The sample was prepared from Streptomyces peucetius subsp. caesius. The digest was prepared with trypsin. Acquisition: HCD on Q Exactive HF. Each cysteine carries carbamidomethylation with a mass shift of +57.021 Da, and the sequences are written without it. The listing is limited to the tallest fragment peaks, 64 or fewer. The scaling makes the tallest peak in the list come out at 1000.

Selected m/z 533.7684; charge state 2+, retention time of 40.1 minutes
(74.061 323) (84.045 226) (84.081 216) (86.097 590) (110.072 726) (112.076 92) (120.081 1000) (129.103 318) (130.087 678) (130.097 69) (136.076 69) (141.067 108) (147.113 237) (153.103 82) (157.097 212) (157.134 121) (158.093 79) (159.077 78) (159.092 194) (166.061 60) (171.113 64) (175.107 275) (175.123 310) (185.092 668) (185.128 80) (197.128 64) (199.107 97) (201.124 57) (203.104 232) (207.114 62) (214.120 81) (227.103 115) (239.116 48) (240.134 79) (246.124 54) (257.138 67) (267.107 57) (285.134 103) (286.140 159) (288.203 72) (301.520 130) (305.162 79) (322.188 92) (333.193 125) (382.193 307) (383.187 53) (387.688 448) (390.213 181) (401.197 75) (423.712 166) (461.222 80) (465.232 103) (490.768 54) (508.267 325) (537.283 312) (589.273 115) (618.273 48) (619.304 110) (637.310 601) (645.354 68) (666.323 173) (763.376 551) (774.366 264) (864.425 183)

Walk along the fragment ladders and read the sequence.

The neutral mass of the precursor (m/z 533.7684, 2+) is 1065.522 Da.

Reading from the C-terminal end, the y series starts at water plus a proton (19.018):
y1 147.113: +128.095 = K
y2 333.193: +186.080 = W
y3 390.213: +57.020 = G
y4 537.283: +147.070 = F
y5 666.323: +129.040 = E
y6 763.376: +97.053 = P
y7 864.425: +101.049 = T
How far from the last y ion to MH+? 202.10 = possibly T + T

These singly charged ions give only part of the sequence: [202.10 Da]TPEFGWK.

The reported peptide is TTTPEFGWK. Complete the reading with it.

202.10: TT, 202.095 by calculation
Whole peptide: calculated 1065.513 Da, measured 1065.522.

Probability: 0.90
Matched peaks:
- immonium F, 120.081
- y1-NH3, 130.087
- b2-H2O, 185.092
- y6, 763.376
- a1, 74.061
- y1-H2O, 129.103
- y4, 537.283
- y6²⁺, 382.193
- a2, 175.107
- y1, 147.113
- b2, 203.104
- immonium E-H2O, 84.045
- immonium K-NH3, 84.081
- immonium W, 159.092
- y7, 864.425
- y3, 390.213
- y5, 666.323
- y7-H2O²⁺, 423.712
- b3-H2O, 286.140
- y2, 333.193
- internal PE, 227.103
- internal TP, 199.107
- internal TP-CO, 171.113